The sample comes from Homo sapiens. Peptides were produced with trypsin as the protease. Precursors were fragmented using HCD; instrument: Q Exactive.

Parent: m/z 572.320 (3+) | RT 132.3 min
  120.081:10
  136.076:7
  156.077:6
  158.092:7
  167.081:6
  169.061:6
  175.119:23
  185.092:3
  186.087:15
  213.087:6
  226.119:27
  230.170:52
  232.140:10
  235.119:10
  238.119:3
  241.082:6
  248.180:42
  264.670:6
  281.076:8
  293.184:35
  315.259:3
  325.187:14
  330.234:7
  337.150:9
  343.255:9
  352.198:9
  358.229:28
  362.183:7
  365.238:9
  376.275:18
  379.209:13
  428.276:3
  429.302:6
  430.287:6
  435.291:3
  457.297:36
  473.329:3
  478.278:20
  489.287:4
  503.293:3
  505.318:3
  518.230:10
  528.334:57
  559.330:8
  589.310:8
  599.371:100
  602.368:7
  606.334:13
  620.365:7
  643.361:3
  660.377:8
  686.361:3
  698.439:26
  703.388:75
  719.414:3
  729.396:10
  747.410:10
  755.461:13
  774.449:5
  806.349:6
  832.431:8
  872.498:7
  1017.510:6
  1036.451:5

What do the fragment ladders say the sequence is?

The neutral mass calculated from the precursor m/z 572.320 and charge 3+ is 1713.938 Da.

y ions: C-terminus first, starting mass water plus a proton (19.018):
y1 175.119: +156.101 = R
y2 232.140: +57.021 = G
y3 379.209: +147.069 = F
y4 478.278: +99.069 = V
y5 606.334: +128.056 = Q
y6 703.388: +97.054 = P
y7 832.431: +129.043 = E
y9 1017.510: +185.079 = possibly A + N, or G + Q (order not shown)
From the end of the y ladder to the whole peptide (MH+): 697.44 = an unassigned stretch

Beginning at a proton (1.007), read the b ions from the N-terminus:
b1 358.229: +357.222 = Q with the terminal +229.16
b2 457.297: +99.068 = V
b3 528.334: +71.037 = A
b4 599.371: +71.037 = A
b5 698.439: +99.068 = V
b6 755.461: +57.022 = G

Between the cleavages of b 755.461 and y 832.431, by the precursor mass: 128.06 = Q

The sequence assigned to this spectrum is [TMT6plex]-QVAAVGQEPQVFGR, and its computed mass is 1713.937 Da.

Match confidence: 0.99
Fragment assignments: b4 (599.37), y6 (703.39), b3 (528.33), tag ion (230.17), b2 (457.30), b1 (358.23), internal PQ (226.12), b5 (698.44), y1 (175.12), y4 (478.28), internal GQ (186.09), internal PQV (325.19), y3 (379.21), y5 (606.33), b6 (755.46), y2 (232.14), immonium F (120.08), y6^2+ (352.20), y5-NH3 (589.31), y7 (832.43), y1-NH3 (158.09), y3-NH3 (362.18), a1 (330.23), y9 (1017.51), a2 (429.30), y6-NH3 (686.36)